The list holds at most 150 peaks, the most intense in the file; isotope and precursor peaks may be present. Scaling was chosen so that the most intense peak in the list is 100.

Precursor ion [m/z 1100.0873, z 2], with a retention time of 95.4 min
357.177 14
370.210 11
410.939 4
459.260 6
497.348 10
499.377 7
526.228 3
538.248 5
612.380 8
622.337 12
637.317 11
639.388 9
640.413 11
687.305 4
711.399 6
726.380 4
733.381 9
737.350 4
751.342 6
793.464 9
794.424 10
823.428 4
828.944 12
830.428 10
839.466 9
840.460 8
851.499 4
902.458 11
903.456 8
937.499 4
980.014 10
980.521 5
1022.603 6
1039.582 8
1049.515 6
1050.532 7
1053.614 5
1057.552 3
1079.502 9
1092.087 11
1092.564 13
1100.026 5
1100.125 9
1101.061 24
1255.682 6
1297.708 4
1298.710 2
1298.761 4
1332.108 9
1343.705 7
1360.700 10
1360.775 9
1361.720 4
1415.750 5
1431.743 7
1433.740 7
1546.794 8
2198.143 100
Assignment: LQGLLNEAPLTFPPADIFDK (good, 90%)
Monoisotopic mass: 2198.1623 Da
Matched intensity: 16%
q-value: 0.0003
Neutral mass: 2198.160 Da
Fragment ions: {"637.317": "y5", "902.458": "y8", "1049.515": "y9", "1360.700": "y12", "1431.743": "y13", "639.388": "b6", "839.466": "b8", "1297.708": "b12", "1343.705": "y12-NH3", "903.456": "y8 13C", "1298.710": "b12 13C"}

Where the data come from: Proteolysis was carried out with trypsin. Recorded on timsTOF Pro.